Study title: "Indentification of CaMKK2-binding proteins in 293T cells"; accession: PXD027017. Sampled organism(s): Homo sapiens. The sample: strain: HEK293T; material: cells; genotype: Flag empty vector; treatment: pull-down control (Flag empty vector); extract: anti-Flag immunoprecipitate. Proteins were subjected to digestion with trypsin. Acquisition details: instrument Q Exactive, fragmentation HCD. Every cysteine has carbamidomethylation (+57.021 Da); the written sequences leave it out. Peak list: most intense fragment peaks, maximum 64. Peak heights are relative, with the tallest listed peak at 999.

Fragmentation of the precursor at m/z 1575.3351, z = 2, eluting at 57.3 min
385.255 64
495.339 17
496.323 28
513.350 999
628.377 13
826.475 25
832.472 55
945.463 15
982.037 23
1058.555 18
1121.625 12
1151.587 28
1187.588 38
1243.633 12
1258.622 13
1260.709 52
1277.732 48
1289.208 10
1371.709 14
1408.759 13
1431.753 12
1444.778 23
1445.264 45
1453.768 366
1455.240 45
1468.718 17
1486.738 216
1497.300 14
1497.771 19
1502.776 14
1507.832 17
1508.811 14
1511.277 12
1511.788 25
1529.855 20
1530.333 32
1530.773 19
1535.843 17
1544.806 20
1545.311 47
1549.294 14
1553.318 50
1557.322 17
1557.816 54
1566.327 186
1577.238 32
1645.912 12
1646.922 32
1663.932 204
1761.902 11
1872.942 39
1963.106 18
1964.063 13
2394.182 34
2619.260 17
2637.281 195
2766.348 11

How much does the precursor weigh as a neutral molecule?
3148.656 Da, obtained as 2 × (m/z − 1.00728).

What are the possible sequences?
KDGNASGTTLLEALDCILPPTRPTDKPLR
Match confidence: 0.99

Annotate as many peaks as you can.
y4 513.350
y27^2 1453.768
b15 1486.738
y14 1663.932
b25 2637.281
precursor-H2O^2 1566.327
y3 385.255
y14^2 832.472
y22^2 1260.709
y11 1277.732
y27-NH3^2 1445.264
b18 1872.942
b12 1187.588
y14-NH3 1646.922
y4-NH3 496.323
y7 826.475
y28^2 iso1 1511.788
y17^2 982.037
y27-H2O^2 1444.778
b11 1058.555
y17 1963.106
b25-H2O 2619.260
b15-H2O 1468.718
y4-H2O 495.339
b10 945.463
b14 1371.709
y28-NH3^2 1502.776
y5 628.377
b13 1258.622
y28^2 1511.277
y14-H2O 1645.912
b27^2 1431.753
y15-NH3 1761.902
y23^2 1289.208

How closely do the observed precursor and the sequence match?
m/z calculated: 1575.3348. Resulting error: +0.2 ppm.

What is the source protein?
Elongation factor 1-alpha 1 (EEF1A1, P68104), residues 219 to 247 (shared; other genes: 1).

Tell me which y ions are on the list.
y3, y4, y5, y7, y11, y14, y17, y22, y23, y27 and y28.